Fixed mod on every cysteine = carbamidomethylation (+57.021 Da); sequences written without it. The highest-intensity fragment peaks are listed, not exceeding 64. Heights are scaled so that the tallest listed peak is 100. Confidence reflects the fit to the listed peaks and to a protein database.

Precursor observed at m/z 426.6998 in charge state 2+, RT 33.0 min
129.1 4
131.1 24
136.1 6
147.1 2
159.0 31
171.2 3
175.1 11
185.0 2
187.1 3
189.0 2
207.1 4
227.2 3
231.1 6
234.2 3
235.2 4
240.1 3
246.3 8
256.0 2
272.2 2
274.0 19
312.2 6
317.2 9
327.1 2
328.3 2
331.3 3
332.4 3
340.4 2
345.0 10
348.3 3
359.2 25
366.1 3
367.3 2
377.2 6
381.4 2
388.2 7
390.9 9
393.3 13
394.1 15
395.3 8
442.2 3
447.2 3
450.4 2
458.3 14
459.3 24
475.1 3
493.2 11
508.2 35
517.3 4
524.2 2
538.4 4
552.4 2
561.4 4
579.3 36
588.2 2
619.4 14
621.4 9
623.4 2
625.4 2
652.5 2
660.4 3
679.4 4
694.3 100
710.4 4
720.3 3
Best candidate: SADADFAR
Posterior probability: 99%
PTMs: none
Chemical formula: C35H53N11O14
Calculated mass: 851.3773 Da
Source protein: ATP-dependent RNA helicase (CGC20_32725, A0A3S5H7H8)
Location: 82-89
Observed mass: 851.385 Da
Order taken from the database: S1-A2, F6-A7
Identified fragments:
131.1 a2
159.0 b2
175.1 y1
256.0 b3-H2O
274.0 b3
327.1 b4-H2O
345.0 b4
393.3 y3
442.2 b5-H2O
508.2 y4
579.3 y5
694.3 y6

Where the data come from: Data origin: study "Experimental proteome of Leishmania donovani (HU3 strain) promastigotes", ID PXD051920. Sample: Leishmania donovani. Proteolysis: trypsin. Spectrometer: LTQ Orbitrap Velos. Fragment m/z values are accurate only to about 0.5.